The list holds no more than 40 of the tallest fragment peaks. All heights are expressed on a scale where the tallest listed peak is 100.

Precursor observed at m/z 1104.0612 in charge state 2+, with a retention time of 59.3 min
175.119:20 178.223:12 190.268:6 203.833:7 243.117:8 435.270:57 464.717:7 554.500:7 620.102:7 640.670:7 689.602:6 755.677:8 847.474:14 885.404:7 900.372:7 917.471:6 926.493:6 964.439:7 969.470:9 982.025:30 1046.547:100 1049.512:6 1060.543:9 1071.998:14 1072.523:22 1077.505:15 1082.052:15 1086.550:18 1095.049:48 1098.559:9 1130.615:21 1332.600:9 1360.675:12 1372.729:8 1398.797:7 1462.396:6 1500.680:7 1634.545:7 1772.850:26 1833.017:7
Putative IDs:
  DETFWRELPSVPSLDLFR 90%
Calculated monoisotopic mass: 2206.1059 Da | Precursor error: +0.9 ppm | Matched intensity: 59% | Bond coverage: 7 of 17 | Precursor neutral mass: 2206.108 Da
Explained peaks:
175.119 20 y1
178.223 12 unassigned
190.268 6 unassigned
203.833 7 unassigned
243.117 8 unassigned
435.270 57 y3
464.717 7 unassigned
554.500 7 unassigned
620.102 7 unassigned
640.670 7 unassigned
689.602 6 unassigned
755.677 8 unassigned
847.474 14 y7
885.404 7 unassigned
900.372 7 unassigned
917.471 6 unassigned
926.493 6 unassigned
964.439 7 unassigned
969.470 9 unassigned
982.025 30 y16++
1046.547 100 y17++
1049.512 6 a8
1060.543 9 unassigned
1071.998 14 unassigned
1072.523 22 unassigned
1077.505 15 b8
1082.052 15 unassigned
1086.550 18 unassigned
1095.049 48 prec-H2O++
1098.559 9 unassigned
1130.615 21 y10
1332.600 9 unassigned
1360.675 12 b11
1372.729 8 y12
1398.797 7 unassigned
1462.396 6 unassigned
1500.680 7 unassigned
1634.545 7 unassigned
1772.850 26 b15
1833.017 7 unassigned

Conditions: Conditions of this sample: run type: standard. Frag. method: HCD. These are synthetic peptides, not a digest.